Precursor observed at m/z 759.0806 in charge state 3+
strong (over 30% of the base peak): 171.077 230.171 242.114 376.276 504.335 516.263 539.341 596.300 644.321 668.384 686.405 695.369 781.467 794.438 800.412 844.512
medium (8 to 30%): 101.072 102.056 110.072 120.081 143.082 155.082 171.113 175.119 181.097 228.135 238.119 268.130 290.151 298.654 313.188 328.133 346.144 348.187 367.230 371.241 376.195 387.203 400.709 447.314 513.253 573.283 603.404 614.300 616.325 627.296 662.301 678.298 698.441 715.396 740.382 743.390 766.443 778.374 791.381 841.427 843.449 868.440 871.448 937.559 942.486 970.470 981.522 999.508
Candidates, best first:
1) (+229.16)-HNDVVPTM(+15.99)AQGVLEYK(+229.16) (medium, 70%)
2) (+229.16)-HNDVVPTM(+15.99)AQGVIEYK(+229.16) (very low, 30%)
Leucine and isoleucine cannot be told apart here.
Observed mass: 2274.220 Da
Peak annotations for the leading candidate:
794.438  b5
596.300  b3
230.171  whole tag
695.369  b4
376.276  y1
539.341  y2
781.467  y4
668.384  y3
298.654  b3++
110.072  imm(H)
937.559  y6
766.443  a5
328.133  internal-PTM(+15.99)-H2O
346.144  internal-PTM(+15.99)
102.056  imm(E)
348.187  b4++
367.230  b1
101.072  imm(Q)
Probably co-isolated: (+229.16)-M(+15.99)EGDLNEMEIQLNHSNR, 3+, precursor 759.03. Ions: y1 175.119, y3 376.195, y4 513.253, y5 627.296, b4 678.298, y6 740.382, b5 791.381, y7 868.440, y8 981.522

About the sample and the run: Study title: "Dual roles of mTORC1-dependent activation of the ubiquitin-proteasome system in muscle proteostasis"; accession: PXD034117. This one is from Mus musculus. Recorded for this sample: material: skeletal muscle. The proteins were cleaved with trypsin. Measured on Q Exactive HF.